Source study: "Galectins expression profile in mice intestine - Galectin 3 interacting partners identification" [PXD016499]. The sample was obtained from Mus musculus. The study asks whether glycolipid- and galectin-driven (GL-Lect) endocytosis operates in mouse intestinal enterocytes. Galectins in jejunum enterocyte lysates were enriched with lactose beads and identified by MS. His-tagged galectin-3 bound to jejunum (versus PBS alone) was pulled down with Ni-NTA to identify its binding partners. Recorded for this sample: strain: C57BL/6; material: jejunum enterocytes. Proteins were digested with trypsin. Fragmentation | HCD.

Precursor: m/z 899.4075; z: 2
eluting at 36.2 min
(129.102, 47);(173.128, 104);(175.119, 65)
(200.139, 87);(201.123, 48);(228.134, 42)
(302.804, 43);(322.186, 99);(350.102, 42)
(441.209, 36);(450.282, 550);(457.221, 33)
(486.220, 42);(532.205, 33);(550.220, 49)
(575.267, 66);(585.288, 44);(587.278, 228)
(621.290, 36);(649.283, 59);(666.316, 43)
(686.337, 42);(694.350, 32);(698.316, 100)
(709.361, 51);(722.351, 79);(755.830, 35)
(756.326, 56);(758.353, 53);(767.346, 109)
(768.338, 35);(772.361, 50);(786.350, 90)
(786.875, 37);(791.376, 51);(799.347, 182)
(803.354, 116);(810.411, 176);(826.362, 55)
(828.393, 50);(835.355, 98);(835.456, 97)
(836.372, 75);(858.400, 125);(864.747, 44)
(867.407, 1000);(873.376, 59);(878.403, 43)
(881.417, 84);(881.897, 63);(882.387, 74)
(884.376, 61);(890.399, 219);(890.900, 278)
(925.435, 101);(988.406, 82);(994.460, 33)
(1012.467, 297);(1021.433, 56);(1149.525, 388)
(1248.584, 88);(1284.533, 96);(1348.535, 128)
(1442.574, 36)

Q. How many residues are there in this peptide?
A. 16 residues.

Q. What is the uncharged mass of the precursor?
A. Applying (m/z − 1.00728) × 2 yields 1796.800 Da.

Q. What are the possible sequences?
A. SLSDM(ox)VHSDTSGDFRK (secure)

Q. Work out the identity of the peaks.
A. y1-H2O+ (129.102); a2+ (173.128); b2+ (201.123); int SDM(ox) (350.102); y3+ (450.282); b5-CH4SO+ (486.220); b5-H2O+ (532.205); b5+ (550.220); y10++ (575.267); b6-CH4SO+ (585.288); a6+ (621.290); b6+ (649.283); y12-CH4SO++ (666.316); y12++ (698.316); y6+ (709.361); y13++ (755.830); y13++ isotope (756.326); a7+ (758.353); y14-CH4SO++ (767.346); b7-H2O+ (768.338); b7+ (786.350); y14++ (799.347); y7+ (810.411); b15++ (826.362); precursor-CH4SO++ (867.407); b8+ (873.376); precursor-H2O++ (890.399); precursor-NH3++ (890.900); y8+ (925.435); b9+ (988.406); y9-H2O+ (994.460); y9+ (1012.467); y10+ (1149.525); y11+ (1248.584); b13-CH4SO+ (1284.533); b13+ (1348.535)

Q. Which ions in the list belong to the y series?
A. y3, y6, y7, y8, y9, y10, y11, y12, y13 and y14.

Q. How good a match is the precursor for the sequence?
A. Calculated m/z 899.4072 implies an error of +0.3 ppm.

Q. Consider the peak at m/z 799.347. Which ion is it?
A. m/z: 799.347 | Ion: y14++ | Description: the last 14 residues (SDMVHSDTSGDFRK), charge 2+